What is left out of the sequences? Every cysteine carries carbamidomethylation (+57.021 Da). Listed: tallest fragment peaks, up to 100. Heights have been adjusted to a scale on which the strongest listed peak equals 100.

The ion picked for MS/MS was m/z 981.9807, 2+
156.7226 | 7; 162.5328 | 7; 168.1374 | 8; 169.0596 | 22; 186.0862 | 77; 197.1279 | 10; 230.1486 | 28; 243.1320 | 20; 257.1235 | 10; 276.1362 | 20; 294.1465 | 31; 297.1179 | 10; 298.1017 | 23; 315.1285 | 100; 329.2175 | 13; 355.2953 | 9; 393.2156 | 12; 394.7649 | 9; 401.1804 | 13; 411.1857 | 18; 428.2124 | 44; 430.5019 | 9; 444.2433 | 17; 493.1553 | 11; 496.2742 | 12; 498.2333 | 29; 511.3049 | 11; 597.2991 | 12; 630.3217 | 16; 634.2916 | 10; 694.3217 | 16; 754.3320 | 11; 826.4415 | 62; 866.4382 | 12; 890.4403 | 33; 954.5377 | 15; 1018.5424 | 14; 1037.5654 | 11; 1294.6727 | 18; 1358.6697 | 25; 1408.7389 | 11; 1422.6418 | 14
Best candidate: GQELIEQM(ox)KPVWDVM(ox)K 99%
Mods: oxidation on M8 and oxidation on M15
Formula: C86H139N21O27S2
Calculated mass: 1961.9591 Da
Precursor mass error: -6.2 ppm
Intensity explained: 79%
From protein: Transcriptional regulator, MarR family (Fjoh_4032, A5FCN1)
Position in protein: 104-119
Organism: Flavobacterium johnsoniae
Order not fixed by the main ion series: G1-Q2, I5-M8, P10-V11, W12-D13, M15-K16
Matched peaks: 169.06 (b_2-NH3), 186.09 (b_2), 197.13 (internal PV), 230.15 (y_2-CH4SO), 243.13 (internal EL), 276.14 (y_2-H2O), 294.15 (y_2), 297.12 (b_3-H2O), 298.10 (b_3-NH3), 315.13 (b_3), 329.22 (y_3-CH4SO), 393.22 (y_3), 401.18 (internal VWD), 411.19 (b_4-NH3), 428.21 (b_4), 444.24 (y_4-CH4SO), 498.23 (internal PVWD), 597.30 (internal PVWDV), 630.32 (y_5-CH4SO), 694.32 (y_5), 826.44 (y_7-CH4SO), 890.44 (y_7), 954.54 (y_8-CH4SO), 1018.54 (y_8), 1358.67 (y_11-CH4SO)

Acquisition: Species of origin: Flavobacterium johnsoniae UW101. Experimental condition: strain: UW101; material: soluble fraction; extract: SDS-PAGE gel bands, trypsin digest. Digestion of the proteins employed trypsin. These spectra were measured on Orbitrap Fusion Lumos.